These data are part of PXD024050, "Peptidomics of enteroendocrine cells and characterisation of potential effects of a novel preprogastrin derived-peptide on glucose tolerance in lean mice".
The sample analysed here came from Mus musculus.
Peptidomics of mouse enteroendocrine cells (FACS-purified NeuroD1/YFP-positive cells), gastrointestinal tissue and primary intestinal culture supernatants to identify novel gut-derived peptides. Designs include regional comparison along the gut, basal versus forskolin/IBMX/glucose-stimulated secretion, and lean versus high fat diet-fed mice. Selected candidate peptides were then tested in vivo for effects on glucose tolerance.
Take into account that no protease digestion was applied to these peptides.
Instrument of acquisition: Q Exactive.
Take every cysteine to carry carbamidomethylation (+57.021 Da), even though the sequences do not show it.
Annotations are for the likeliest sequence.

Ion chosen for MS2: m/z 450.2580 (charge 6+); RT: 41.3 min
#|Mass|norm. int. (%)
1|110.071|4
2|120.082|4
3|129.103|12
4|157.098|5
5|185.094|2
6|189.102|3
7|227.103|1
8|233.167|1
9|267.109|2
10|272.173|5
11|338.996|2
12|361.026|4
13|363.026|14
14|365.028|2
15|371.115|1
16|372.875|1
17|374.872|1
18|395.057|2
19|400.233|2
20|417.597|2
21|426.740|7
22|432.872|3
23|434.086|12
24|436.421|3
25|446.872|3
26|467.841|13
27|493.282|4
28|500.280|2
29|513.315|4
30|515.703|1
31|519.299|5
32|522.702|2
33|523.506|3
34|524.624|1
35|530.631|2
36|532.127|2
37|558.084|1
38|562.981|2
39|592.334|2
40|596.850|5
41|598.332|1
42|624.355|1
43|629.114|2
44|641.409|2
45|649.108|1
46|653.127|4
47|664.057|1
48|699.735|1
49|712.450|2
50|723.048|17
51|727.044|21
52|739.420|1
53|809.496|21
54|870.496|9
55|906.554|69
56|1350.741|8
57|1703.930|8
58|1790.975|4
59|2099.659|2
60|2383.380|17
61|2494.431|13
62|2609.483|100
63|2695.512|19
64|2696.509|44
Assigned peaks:
272.173: y2
400.233: y3
513.315: y4
641.409: y5
712.450: y6
809.496: y7
906.554: y8
664.057: y17(3+)
2383.380: y20
2609.483: y22
870.496: y22(3+)
185.094: b2
1790.975: b15
2494.431: y21-H2O
157.098: a2
2696.509: p
227.103: internal-PE
267.109: internal-EH
110.071: Imm-H
Rank 1: SPEHQKAQQRKESKKPPAKLQPR [0.99]
PTMs: none
Molecular formula: C116H198N40O34
Monoisotopic mass: 2695.4994 Da
Precursor mass error: +1.8 ppm
Matched intensity: 59%
Source protein: Appetite-regulating hormone (Ghrl, Q9EQX0)
Species: Mus musculus